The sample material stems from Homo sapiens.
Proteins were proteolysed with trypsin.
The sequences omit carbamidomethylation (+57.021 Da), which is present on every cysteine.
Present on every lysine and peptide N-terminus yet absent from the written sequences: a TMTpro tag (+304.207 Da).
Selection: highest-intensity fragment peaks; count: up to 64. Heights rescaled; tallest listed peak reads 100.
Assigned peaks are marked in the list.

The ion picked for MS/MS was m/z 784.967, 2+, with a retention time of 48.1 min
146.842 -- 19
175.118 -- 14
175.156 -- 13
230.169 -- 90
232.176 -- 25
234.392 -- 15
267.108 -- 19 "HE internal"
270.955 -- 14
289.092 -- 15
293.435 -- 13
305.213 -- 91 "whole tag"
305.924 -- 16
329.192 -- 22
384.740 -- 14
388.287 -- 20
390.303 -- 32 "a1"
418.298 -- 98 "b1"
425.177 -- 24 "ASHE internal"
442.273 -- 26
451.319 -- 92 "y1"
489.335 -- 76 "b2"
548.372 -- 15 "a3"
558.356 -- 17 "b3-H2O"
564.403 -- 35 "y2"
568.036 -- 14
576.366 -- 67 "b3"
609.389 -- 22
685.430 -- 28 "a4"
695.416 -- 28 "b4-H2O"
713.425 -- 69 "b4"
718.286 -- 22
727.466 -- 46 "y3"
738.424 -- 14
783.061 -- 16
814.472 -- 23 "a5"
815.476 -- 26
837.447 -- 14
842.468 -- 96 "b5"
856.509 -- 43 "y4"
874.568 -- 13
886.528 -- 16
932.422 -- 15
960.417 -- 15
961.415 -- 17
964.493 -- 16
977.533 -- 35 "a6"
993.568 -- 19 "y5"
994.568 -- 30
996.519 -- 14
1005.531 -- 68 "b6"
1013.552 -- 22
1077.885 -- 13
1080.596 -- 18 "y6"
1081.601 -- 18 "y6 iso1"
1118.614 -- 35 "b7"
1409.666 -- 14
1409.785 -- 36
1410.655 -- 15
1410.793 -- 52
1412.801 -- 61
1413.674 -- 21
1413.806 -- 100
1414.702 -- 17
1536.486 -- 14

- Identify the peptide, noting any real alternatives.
  * LASHEYLK, probability 99%

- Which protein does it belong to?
  Lactadherin (MFGE8, Q08431), residues 149 to 156.

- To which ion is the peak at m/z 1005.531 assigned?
  The ion b6 accounts for m/z 1005.531: the first 6 residues (LASHEY), charge 1+.

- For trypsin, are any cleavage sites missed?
  Missed sites: 0.